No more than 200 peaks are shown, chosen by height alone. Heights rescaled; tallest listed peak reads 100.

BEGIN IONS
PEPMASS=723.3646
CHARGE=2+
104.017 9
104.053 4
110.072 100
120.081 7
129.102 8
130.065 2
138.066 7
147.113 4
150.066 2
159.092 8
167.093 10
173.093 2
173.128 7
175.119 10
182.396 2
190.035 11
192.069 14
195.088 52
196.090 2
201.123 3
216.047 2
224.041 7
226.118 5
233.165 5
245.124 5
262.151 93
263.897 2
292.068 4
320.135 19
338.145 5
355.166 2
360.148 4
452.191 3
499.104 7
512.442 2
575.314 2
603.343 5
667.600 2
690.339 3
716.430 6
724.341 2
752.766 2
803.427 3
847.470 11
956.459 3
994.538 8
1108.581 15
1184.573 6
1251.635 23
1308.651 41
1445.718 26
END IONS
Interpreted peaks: [(110.072, "H immonium"), (262.151, "y2"), (195.088, "b2"), (1308.651, "y11"), (1445.718, "p"), (1251.635, "y10"), (320.135, "b3-H2O"), (1108.581, "y9"), (847.470, "y7"), (167.093, "a2"), (175.119, "y1"), (994.538, "y8"), (120.081, "F immonium"), (716.430, "y6"), (1184.573, "b10"), (245.124, "y2-NH3"), (338.145, "b3"), (603.343, "y5"), (104.053, "M immonium"), (360.148, "y3-NH3"), (956.459, "b8"), (452.191, "b4"), (196.090, "b2 M+1")]
Possible identities:
1) HGE[Methyl]NFMILLDSR (prob. 90%)
Molecular formula: C63H100N18O19S
Calculated mass: 1444.7133 Da
Explained intensity: 78%
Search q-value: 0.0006
Organism: Bacillus subtilis
Neutral mass: 1444.715 Da

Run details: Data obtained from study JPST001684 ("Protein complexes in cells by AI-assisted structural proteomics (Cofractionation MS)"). The sample was taken from Bacillus subtilis subsp. subtilis str. 168. Proteolytic enzyme: trypsin. Run on Q Exactive.